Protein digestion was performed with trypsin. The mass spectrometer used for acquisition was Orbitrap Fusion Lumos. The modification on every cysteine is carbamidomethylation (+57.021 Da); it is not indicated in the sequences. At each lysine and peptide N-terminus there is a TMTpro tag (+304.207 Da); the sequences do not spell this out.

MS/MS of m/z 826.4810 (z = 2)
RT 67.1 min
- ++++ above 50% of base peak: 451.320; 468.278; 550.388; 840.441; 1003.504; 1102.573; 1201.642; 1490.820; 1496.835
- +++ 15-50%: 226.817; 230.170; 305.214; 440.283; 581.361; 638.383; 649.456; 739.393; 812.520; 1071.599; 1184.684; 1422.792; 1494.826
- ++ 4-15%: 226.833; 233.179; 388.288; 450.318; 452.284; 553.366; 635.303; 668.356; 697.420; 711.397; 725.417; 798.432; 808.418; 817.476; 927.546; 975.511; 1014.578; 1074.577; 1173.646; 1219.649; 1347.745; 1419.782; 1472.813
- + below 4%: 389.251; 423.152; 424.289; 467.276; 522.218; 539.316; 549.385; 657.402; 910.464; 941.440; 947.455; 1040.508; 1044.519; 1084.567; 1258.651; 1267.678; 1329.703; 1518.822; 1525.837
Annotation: y1+ 451.320 | y2+ 550.388 | y3+ 649.456 | y4+ 812.520 | y5+ 927.546 | y6+ 1014.578 | y7+ 1071.599 | y8+ 1184.684 | b1+ 468.278 | b2+ 581.361 | b3+ 638.383 | b4+ 725.417 | b5+ 840.441 | b6+ 1003.504 | b7+ 1102.573 | b8+ 1201.642 | b7-H2O+ 1084.567 | a1+ 440.283 | a2+ 553.366 | a4+ 697.420 | a6+ 975.511 | a7+ 1074.577 | a8+ 1173.646 | prec-H2O++ 817.476 | internal-GSDY 423.152 | tag ion 305.214
Sequence: YLGSDYVVK - 99%
Molecular formula: C65[13C]14H124N12[15N]4O21 | Monoisotopic mass: 1650.9478 Da | Precursor mass error: -0.2 ppm | Bonds covered: 8 of 8 | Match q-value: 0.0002 | Measured neutral mass: 1650.947 Da | Residues the ladder does not order: none